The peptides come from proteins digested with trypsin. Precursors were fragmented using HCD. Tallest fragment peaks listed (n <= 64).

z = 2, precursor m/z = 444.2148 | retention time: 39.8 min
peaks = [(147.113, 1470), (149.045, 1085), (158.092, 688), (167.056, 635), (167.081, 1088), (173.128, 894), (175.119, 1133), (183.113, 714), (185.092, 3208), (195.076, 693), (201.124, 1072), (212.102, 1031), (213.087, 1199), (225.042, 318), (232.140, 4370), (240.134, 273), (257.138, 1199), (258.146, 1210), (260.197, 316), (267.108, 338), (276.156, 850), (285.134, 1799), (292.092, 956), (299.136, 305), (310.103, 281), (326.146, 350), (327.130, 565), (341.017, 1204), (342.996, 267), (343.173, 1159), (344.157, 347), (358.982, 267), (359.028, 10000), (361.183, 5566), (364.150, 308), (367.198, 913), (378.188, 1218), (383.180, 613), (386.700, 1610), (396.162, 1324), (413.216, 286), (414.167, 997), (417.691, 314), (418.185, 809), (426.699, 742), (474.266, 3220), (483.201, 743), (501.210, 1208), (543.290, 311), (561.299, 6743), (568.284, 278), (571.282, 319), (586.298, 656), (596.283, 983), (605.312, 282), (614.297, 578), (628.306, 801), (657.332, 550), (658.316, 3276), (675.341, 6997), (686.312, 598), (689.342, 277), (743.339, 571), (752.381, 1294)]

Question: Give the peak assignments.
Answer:
  158.092 y1-17
  173.128 internal-SI-28
  175.119 y1
  183.113 internal-SI-18
  185.092 a2
  195.076 b2-18
  201.124 internal-SI
  212.102 internal-PN
  213.087 b2
  232.140 y2
  299.136 a3
  310.103 b3-17
  327.130 b3
  343.173 y3-18
  344.157 y3-17
  361.183 y3
  378.188 y7-17^2
  386.700 y7^2
  474.266 y4
  543.290 y5-18
  561.299 y5
  657.332 y6-18
  658.316 y6-17
  675.341 y6

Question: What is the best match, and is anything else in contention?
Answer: DPNSIEGR
Conf.: 0.99

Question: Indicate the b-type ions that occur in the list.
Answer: b2 and b3.

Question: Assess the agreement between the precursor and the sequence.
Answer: Theoretical m/z 444.2145; mass error +0.7 ppm.

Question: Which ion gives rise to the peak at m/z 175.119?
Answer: mz=175.119; ion=y1; description=the last residue (R), charge 1+